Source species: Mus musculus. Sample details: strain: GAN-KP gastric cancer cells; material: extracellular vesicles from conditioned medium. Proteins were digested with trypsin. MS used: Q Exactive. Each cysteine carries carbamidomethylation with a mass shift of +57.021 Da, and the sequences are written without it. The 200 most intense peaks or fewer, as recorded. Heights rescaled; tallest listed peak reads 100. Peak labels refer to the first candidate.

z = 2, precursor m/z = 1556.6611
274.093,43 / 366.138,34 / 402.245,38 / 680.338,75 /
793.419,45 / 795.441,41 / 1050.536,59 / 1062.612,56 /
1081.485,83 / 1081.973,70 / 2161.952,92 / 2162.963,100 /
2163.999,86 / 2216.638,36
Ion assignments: 402.245 [y3], 680.338 [y5], 793.419 [y6], 1050.536 [y8], 1081.485 [y17²⁺], 2161.952 [y17], 2162.963 [y17+i]
Suggested sequence: AASPSEM(+15.99)TCPPGWEWEDDAWIYDINR - 60%
Observed mass: 3111.308 Da